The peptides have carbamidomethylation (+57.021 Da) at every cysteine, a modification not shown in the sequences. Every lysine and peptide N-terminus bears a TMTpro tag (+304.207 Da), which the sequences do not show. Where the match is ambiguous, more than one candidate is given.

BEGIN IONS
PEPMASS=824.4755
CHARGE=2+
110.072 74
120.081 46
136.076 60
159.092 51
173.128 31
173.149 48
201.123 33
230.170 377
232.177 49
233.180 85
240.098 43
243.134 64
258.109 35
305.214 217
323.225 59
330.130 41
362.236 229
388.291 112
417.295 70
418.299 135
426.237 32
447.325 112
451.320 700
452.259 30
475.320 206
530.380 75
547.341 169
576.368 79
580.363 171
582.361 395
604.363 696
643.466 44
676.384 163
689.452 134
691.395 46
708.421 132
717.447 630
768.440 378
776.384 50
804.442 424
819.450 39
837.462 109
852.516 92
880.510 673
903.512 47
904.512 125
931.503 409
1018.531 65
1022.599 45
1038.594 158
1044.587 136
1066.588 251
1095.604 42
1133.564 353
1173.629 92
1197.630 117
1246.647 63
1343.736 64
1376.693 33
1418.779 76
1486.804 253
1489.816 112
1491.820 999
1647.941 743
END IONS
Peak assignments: 451.320 y1; 582.361 y2; 768.440 y3; 931.503 y4; 1044.587 y5; 1173.629 y6; 362.236 b1; 475.320 b2; 604.363 b3; 717.447 b4; 880.510 b5; 1066.588 b6; 1197.630 b7; 447.325 a2; 576.368 a3; 689.452 a4; 852.516 a5; 1038.594 a6; 1647.941 prec; 243.134 internal IE; 136.076 immonium Y; 159.092 immonium W; 305.214 whole tag
Peptide candidates:
- GIEIYWMK	very strong, 99%
Mods: only the fixed ones | Molecular formula: C66[13C]14H124N12[15N]4O18S | Calculated monoisotopic mass: 1646.9351 Da | Intensity explained: 57% | Bond coverage: 7 of 7 | Organism: Python bivittatus

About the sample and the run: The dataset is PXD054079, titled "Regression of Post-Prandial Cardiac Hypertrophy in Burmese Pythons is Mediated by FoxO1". The sample was obtained from Python bivittatus. Protease used: trypsin. What were the spectra measured on? Q Exactive HF-X. The software merged each recognised isotope cluster into one peak at charge 1.